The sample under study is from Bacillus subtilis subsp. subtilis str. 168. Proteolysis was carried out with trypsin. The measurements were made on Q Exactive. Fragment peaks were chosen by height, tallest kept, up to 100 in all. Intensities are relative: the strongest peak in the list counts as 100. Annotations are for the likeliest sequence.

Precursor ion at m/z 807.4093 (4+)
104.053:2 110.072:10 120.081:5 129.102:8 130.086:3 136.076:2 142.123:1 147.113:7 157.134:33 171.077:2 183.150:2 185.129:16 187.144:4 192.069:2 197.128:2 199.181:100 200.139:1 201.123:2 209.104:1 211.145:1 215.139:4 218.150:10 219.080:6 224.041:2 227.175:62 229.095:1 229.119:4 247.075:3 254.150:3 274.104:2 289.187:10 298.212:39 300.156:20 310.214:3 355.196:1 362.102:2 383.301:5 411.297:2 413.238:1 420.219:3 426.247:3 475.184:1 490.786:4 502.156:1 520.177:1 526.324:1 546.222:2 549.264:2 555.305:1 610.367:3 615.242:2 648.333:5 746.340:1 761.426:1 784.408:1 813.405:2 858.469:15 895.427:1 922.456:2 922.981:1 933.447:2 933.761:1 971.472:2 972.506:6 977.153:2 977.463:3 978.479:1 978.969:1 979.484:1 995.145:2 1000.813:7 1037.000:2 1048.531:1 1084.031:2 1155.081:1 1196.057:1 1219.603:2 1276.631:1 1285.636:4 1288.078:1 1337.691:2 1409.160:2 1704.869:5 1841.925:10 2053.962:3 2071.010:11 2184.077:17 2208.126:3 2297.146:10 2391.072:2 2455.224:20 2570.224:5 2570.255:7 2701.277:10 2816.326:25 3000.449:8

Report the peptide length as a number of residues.
29 residues in total.

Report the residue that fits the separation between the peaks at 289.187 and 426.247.
Subtraction gives 137.060, which matches the residue mass of histidine (H) (137.059).

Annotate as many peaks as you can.
199.181: a2, 227.175: b2, 298.212: b3, 157.134: internal IA-CO, 2816.326: y25, 2455.224: y22, 300.156: internal AID, 2184.077: y19, 185.129: internal IA, 2071.010: y18, 1841.925: y16, 218.150: y2, 2701.277: y24, 110.072: Imm-H, 289.187: y3, 2297.146: y20, 129.102: y1-H2O, 3000.449: y27, 2570.255: y23, 1000.813: y27+++, 147.113: y1, 219.080: internal DM-CO, 383.301: a4, 1704.869: y15, 229.119: internal ID, 1285.636: y23++, 187.144: internal TL-CO, 215.139: internal TL, 490.786: y9++, 247.075: internal DM, 130.086: y1-NH3, 2053.962: y18-NH3, 426.247: y4, 610.367: y6, 201.123: y2-NH3, 362.102: internal DMD, 104.053: Imm-M, 197.128: internal TL-H2O, 274.104: internal DGT, 411.297: b4, 1084.031: y19-NH3++, 1219.603: y22-NH3++, 475.184: internal IDMD, 200.139: y2-H2O, 526.324: b5, 209.104: internal HA, 555.305: y10++, 784.408: y14++, 413.238: internal IAID, 1276.631: y23-H2O++

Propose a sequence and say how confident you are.
LIAIDMDGTLLNDHHEVTEEVRDALHAAK
Reliability: 99%
Close rivals: -

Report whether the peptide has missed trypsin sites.
1: after R22.

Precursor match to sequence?
Theory gives m/z 807.4095; the error is then -0.2 ppm.